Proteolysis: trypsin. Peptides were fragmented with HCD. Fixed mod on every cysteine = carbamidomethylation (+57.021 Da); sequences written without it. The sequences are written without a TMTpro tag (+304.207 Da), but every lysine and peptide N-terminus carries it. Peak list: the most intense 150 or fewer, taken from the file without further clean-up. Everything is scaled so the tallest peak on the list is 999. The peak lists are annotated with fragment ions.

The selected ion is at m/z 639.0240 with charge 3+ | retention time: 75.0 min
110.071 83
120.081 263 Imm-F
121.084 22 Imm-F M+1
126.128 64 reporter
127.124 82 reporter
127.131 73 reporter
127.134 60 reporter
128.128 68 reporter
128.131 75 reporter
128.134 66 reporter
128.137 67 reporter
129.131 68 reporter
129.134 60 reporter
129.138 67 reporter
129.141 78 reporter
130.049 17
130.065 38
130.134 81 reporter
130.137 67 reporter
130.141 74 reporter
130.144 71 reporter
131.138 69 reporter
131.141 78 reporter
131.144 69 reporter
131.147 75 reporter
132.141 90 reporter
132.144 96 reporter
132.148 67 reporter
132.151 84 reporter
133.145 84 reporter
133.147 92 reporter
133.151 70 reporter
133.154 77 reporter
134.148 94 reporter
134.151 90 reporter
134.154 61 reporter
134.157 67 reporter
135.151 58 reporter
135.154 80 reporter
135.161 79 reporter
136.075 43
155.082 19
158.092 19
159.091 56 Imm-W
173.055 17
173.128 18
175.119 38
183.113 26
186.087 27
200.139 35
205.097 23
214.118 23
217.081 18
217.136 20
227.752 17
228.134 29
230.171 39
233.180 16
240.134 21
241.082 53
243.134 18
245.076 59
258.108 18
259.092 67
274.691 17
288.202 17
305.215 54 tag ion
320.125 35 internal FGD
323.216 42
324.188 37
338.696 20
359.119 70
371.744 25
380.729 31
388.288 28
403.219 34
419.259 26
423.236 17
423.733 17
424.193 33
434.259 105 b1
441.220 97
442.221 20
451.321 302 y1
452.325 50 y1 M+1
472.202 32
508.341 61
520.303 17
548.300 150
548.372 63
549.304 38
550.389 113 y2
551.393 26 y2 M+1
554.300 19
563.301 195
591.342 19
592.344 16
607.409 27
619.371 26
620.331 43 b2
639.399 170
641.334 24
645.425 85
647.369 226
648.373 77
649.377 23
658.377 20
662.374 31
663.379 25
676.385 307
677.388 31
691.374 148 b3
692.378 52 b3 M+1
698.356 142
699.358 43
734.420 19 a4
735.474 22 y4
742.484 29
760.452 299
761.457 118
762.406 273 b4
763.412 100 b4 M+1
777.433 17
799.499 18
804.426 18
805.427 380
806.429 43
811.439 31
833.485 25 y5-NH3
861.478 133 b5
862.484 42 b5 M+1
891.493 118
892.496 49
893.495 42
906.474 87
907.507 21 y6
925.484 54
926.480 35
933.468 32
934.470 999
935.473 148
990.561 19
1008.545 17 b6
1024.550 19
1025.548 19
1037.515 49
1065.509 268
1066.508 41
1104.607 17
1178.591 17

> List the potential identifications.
{"EWAAVFGDGQVK": "secure"}

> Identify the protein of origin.
Islet cell autoantigen 1 (ICA1, Q05084), residues 393 to 404.

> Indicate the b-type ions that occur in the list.
b1, b2, b3, b4, b5 and b6.

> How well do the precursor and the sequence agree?
The theoretical value, m/z 639.0238, yields a relative error of +0.3 ppm.